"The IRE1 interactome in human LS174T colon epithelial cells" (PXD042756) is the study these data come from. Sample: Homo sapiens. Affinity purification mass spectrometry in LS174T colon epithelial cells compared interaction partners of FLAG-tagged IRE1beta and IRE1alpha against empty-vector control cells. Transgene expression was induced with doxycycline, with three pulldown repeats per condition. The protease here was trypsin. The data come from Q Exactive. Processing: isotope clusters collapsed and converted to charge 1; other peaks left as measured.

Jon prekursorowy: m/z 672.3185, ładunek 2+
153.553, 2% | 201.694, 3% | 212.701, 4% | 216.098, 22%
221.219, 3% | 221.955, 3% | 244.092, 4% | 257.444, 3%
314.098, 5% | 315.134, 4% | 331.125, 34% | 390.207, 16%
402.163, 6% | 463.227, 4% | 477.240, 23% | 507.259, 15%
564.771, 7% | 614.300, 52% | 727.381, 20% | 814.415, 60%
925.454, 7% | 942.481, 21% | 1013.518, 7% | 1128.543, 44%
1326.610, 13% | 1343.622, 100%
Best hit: SQDAQSLHSGASR
Match confidence: 99%
Elemental formula: C52H86N20O22 | Precursor error: -0.1 ppm | Protein match: Serine/threonine-protein kinase/endoribonuclease IRE2 (ERN2, Q76MJ5) | Residues: 476-488 | Species: Homo sapiens | Observed mass: 1342.622 Da | Specificity: one end was not made by the enzyme
Annotation:
* 216.098 = b2
* 244.092 = internal QD
* 314.098 = b3-NH3
* 331.125 = b3
* 390.207 = y4
* 402.163 = b4
* 463.227 = y9-NH3(2+)
* 477.240 = y5
* 507.259 = y10(2+)
* 564.771 = y11(2+)
* 614.300 = y6
* 727.381 = y7
* 814.415 = y8
* 925.454 = y9-NH3
* 942.481 = y9
* 1013.518 = y10
* 1128.543 = y11
* 1343.622 = prec